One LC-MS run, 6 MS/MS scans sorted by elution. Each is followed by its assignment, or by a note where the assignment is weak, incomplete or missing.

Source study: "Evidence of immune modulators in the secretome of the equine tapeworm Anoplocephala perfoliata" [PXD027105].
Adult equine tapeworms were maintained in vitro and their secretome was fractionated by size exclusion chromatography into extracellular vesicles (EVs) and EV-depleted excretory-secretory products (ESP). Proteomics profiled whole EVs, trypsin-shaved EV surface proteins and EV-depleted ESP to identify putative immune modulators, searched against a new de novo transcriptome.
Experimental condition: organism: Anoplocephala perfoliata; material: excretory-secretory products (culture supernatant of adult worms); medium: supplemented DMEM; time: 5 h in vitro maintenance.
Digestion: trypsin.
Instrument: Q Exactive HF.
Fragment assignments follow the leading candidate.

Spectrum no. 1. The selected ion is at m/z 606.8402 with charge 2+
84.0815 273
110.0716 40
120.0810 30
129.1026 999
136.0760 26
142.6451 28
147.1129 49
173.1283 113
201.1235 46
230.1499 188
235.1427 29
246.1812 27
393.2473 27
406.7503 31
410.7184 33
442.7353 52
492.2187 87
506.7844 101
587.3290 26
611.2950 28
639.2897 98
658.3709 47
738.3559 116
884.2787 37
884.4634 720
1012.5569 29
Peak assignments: 147.1129 (y1 +K); 246.1812 (y2 +V); 393.2473 (y3 +F); 587.3290 (y5 +GH); 658.3709 (y6 +A); 884.4634 (y8 +PE); 442.7353 (y8^2+); 1012.5569 (y9 +K); 506.7844 (y9^2+); 201.1235 (b2 +VT); 410.7184 (b8^2+); 129.1026 (y1-18); 173.1283 (a2); 230.1499 (int TK); 492.2187 (int PEAGH); 639.2897 (int PEAGHF); 84.0815 (imm(K-17)); 110.0716 (imm(H)); 120.0810 (imm(F))
Proposed peptide: VTKPEAGHFVK
Confidence in the match: good, 95%
Modifications: none

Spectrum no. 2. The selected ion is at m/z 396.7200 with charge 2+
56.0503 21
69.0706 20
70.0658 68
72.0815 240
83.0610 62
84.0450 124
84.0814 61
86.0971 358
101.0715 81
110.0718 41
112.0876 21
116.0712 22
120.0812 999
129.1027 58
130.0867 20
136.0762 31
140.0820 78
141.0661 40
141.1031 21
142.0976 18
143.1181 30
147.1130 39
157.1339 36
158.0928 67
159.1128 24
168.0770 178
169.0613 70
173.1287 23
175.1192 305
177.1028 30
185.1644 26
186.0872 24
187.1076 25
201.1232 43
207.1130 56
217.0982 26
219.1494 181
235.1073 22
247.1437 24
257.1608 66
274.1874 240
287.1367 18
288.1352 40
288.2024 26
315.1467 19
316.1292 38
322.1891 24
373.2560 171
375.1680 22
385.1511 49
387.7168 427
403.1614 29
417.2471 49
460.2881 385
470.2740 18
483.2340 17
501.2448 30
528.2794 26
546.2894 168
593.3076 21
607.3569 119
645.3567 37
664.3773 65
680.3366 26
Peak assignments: 175.1192 (y1 +R); 274.1874 (y2 +V); 373.2560 (y3 +V); 460.2881 (y4 +S); 607.3569 (y5 +F); 664.3773 (y6 +G); 186.0872 (b2 +QG); 257.1608 (y2-17); 168.0770 (b2-18); 169.0613 (b2-17); 315.1467 (b3-18); 316.1292 (b3-17); 403.1614 (b4-17); 501.2448 (b5-18); 101.0715 (a1); 158.0928 (a2); 387.7168 (precursor-18^2+); 159.1128 (int SV-28); 187.1076 (int SV); 207.1130 (int FS-28); 217.0982 (int FS-18); 235.1073 (int FS); 72.0815 (imm(V)); 84.0450 (imm(Q-17)); 112.0876 (imm(R-17)); 120.0812 (imm(F))
Proposed peptide: QGFSVVR
Confidence in the match: firm, 98%
Modifications: none

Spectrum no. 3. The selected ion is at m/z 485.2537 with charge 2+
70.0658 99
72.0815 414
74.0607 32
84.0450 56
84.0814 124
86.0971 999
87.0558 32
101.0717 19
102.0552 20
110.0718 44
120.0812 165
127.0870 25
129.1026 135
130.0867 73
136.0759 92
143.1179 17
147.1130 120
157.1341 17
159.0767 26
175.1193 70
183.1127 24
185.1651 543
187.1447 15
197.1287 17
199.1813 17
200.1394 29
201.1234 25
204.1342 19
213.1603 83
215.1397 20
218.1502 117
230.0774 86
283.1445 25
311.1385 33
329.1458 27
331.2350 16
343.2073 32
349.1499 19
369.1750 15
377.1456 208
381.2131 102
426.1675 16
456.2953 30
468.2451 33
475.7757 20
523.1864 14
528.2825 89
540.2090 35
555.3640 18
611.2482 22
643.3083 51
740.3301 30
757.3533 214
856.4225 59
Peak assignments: 147.1130 (y1 +K); 218.1502 (y2 +A); 381.2131 (y3 +Y); 528.2825 (y4 +F); 643.3083 (y5 +D); 757.3533 (y6 +N); 856.4225 (y7 +V); 213.1603 (b2 +LV); 129.1026 (y1-18); 130.0867 (y1-17); 200.1394 (y2-18); 201.1234 (y2-17); 740.3301 (y6-17); 185.1651 (a2); 230.0774 (int ND); 283.1445 (int FY-28); 311.1385 (int FY); 329.1458 (int VND); 377.1456 (int NDF); 426.1675 (int DFY); 540.2090 (int NDFY); 72.0815 (imm(V)); 84.0814 (imm(K-17)); 86.0971 (imm(L/I)); 87.0558 (imm(N)); 120.0812 (imm(F)); 136.0759 (imm(Y))
Proposed peptide: LVNDFYAK
Confidence in the match: firm, 99%
Modifications: none

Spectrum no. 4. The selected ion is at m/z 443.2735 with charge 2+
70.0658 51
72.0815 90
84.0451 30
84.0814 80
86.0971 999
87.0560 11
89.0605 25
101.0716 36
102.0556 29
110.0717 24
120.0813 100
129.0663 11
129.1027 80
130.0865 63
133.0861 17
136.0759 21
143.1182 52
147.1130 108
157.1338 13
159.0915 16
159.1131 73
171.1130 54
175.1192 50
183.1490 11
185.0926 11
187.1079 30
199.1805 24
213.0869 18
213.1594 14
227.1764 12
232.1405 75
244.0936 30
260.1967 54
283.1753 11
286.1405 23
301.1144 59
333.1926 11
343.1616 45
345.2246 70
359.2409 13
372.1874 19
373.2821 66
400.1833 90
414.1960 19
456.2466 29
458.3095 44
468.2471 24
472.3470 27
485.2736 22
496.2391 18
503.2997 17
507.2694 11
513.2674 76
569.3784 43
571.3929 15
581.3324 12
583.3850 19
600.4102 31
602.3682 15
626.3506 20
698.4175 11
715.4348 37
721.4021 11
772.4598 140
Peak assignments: 147.1130 (y1 +K); 260.1967 (y2 +I); 373.2821 (y3 +L); 472.3470 (y4 +V); 600.4102 (y5 +Q); 715.4348 (y6 +D); 772.4598 (y7 +G); 171.1130 (b2 +LG); 286.1405 (b3 +D); 414.1960 (b4 +Q); 513.2674 (b5 +V); 626.3506 (b6 +L); 129.1027 (y1-18); 130.0865 (y1-17); 583.3850 (y5-17); 698.4175 (y6-17); 496.2391 (b5-17); 143.1182 (a2); 485.2736 (a5); 199.1805 (int LI-28); 213.1594 (int VL); 227.1764 (int LI); 244.0936 (int DQ); 301.1144 (int GDQ); 343.1616 (int DQV); 400.1833 (int GDQV); 456.2466 (int DQVL); 72.0815 (imm(V)); 84.0451 (imm(Q-17)); 84.0814 (imm(K-17)); 86.0971 (imm(L/I)); 101.0716 (imm(Q))
Proposed peptide: LGDQVLIK
Confidence in the match: good, 95%
Modifications: none

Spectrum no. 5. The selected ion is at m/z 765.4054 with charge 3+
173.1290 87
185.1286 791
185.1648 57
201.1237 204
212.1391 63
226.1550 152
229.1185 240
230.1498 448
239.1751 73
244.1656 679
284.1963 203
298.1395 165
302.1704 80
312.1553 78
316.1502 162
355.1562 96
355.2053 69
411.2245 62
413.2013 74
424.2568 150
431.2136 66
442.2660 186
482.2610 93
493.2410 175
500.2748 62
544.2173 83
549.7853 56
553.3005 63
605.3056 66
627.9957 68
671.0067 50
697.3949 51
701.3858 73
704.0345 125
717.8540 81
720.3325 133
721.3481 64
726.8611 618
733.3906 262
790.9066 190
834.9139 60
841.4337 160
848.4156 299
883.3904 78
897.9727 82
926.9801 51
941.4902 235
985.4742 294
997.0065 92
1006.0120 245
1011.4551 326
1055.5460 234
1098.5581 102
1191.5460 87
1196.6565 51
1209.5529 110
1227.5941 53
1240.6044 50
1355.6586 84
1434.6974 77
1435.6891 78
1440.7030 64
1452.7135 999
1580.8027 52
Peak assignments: 244.1656 (y2 +PK); 442.2660 (y4 +PT); 733.3906 (y6 +YQ); 848.4156 (y7 +D); 985.4742 (y8 +H); 493.2410 (y8^2+); 1098.5581 (y9 +I); 549.7853 (y9^2+); 1227.5941 (y10 +E); 1355.6586 (y12 +GA); 1452.7135 (y13 +P); 726.8611 (y13^2+); 1580.8027 (y14 +K); 790.9066 (y14^2+); 841.4337 (y15^2+ +T); 897.9727 (y16^2+ +I); 941.4902 (y17^2+ +S); 1006.0120 (y18^2+ +E); 671.0067 (y18^3+); 1055.5460 (y19^2+ +V); 704.0345 (y19^3+); 185.1286 (b2 +AI); 284.1963 (b3 +V); 500.2748 (b5 +ES); 1196.6565 (b12); 926.9801 (b17^2+); 226.1550 (y2-18); 424.2568 (y4-18); 553.3005 (y5-17); 1434.6974 (y13-18); 1435.6891 (y13-17); 717.8540 (y13-18^2+); 997.0065 (y18-18^2+); 482.2610 (b5-18); 173.1290 (int SI-28); 201.1237 (int SI); 212.1391 (int TK-18); 229.1185 (int VE); 230.1498 (int TK); 298.1395 (int VES-18); 302.1704 (int SIT); 316.1502 (int VES); 431.2136 (int ESIT); 544.2173 (int HDYQ); 605.3056 (int PGAEIH)
Proposed peptide: AIVESITKPGAEIHDYQPTPK
Confidence in the match: firm, 99%
Modifications: none

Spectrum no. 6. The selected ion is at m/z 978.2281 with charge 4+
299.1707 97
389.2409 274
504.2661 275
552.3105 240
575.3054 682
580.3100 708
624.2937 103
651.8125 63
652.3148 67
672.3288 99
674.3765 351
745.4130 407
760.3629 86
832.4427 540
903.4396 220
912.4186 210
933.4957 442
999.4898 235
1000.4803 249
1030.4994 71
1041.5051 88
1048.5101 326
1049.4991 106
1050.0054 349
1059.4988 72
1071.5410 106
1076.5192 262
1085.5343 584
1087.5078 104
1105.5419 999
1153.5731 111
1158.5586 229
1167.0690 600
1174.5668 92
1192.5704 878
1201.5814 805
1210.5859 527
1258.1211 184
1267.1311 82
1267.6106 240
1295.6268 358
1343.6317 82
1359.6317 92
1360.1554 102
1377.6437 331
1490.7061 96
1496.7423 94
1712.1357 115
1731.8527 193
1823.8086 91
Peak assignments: nothing assigned
Proposed peptide: unidentified